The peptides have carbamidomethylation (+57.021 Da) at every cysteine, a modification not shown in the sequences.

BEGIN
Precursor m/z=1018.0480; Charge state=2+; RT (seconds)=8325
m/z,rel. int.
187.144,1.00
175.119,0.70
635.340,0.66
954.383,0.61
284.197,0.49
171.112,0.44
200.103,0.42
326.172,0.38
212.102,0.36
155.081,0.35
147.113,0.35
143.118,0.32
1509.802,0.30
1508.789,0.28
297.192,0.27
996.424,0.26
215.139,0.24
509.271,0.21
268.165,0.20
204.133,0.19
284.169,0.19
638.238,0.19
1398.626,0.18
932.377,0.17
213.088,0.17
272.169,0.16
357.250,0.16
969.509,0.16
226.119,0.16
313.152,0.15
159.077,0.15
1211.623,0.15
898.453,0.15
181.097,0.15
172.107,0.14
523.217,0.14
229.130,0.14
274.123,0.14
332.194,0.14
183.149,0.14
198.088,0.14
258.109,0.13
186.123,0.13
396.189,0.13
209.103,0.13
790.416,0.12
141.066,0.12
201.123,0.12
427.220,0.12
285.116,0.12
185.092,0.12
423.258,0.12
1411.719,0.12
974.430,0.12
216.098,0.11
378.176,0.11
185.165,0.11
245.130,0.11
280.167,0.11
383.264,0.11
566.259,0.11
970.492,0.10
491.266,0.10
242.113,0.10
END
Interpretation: TTGPGLPTVELASGLDELHK 0.90
Precursor error: +8.9 ppm | Explained intensity: 16% | Backbone bonds with an ion: 8 of 19 | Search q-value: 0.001
Identified fragments: 147.11 is y1+, 185.09 is b2-H2O+, 242.11 is b3-H2O+, 284.17 is y2+, 396.19 is b5-H2O+, 509.27 is b6-H2O+, 898.45 is y8+, 969.51 is y9+, 1211.62 is y11+, 1411.72 is y13+, 1508.79 is y14+, 1509.80 is b16+

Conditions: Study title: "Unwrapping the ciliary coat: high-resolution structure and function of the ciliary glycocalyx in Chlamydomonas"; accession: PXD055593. Source organism: Chlamydomonas reinhardtii. Sample conditions: strain: M32; genotype: wild type; material: isolated cilia. Digestion: trypsin. Spectra were acquired by HCD fragmentation; the instrument was Q Exactive HF.